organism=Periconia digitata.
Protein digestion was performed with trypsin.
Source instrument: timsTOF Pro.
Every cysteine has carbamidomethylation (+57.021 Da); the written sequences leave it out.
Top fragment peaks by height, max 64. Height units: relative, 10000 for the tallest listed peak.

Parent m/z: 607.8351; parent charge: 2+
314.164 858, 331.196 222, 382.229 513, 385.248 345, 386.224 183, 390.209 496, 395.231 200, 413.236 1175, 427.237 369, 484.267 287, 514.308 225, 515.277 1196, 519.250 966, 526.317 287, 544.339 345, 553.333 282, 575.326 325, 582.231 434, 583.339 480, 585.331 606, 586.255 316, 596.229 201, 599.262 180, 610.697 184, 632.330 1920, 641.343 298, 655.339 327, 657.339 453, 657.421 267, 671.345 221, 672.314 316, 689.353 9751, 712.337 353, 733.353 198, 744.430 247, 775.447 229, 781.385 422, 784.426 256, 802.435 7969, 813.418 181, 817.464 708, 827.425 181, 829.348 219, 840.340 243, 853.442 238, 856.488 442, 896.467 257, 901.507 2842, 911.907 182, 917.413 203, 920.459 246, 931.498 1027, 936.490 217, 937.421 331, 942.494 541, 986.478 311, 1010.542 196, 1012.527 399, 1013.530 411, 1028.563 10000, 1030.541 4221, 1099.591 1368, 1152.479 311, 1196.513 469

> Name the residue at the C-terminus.
R, arginine.

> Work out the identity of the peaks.
y3 +QSR at 390.209; y4 +E at 519.250; y5 +I at 632.330; y6 +G at 689.353; y7 +L at 802.435; y8 +V at 901.507; y9 +E at 1030.541; b3 +AIE at 314.164; b4 +V at 413.236; b5 +L at 526.317; b6 +G at 583.339; y6-H2O at 671.345; y7-H2O at 784.426; y9-H2O at 1012.527; y9-NH3 at 1013.530; b4-H2O at 395.231; b9-NH3 at 936.490

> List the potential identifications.
#1 AIEVLGIEQSR: 99%

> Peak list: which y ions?
y3, y4, y5, y6, y7, y8 and y9.

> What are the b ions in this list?
b3, b4, b5 and b6.

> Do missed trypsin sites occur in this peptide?
None.

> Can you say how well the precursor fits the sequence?
The calculated m/z equals 607.8406; accordingly, the error equals -9.1 ppm.